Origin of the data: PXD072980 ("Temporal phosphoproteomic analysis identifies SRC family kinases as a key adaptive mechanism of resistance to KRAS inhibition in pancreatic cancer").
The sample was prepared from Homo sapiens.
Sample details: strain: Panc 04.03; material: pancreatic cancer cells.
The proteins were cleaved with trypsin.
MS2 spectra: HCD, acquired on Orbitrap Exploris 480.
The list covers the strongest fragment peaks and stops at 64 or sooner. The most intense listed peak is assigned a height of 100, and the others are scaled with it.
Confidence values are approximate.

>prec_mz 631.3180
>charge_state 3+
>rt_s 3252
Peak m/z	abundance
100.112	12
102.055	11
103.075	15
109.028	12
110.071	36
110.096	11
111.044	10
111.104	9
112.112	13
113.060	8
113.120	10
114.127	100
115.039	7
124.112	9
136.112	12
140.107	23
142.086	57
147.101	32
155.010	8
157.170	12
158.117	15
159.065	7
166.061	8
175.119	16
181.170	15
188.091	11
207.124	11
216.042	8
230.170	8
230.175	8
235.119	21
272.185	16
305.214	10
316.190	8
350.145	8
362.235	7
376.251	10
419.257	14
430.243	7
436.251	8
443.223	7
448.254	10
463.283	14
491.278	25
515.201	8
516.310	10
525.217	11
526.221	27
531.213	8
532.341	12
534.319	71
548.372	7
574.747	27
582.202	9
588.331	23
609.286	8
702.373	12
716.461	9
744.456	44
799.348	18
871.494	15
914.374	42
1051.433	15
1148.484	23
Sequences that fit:
1. [TMTpro]-ASAPIPHDGNLY[Phospho]PR | secure
PTMs: a TMTpro tag on the N-terminus and phosphorylation on Y12
Monoisotopic mass: 1890.9314 Da
Explained intensity: 37%
Backbone bonds with an ion: 9 of 13
Protein: Syntenin-1 (SDCBP, O00560)
Protein positions: 35-48
Species: Homo sapiens
Neutral mass: 1890.932 Da
Explained peaks: b3 at 534.319; b5 at 744.456; y7 at 914.374; Imm-H at 110.071; y9 2+ at 574.747; y8 2+ at 526.221; y9 at 1148.484; y6 at 799.348; y1 at 175.119; y8 at 1051.433; b2 at 463.283; b1 at 376.251; b3-H2O at 516.310; intact tag at 305.214; a5 at 716.461; y3 at 515.201; int(PHD) at 350.145; Imm-Y(ph) at 216.042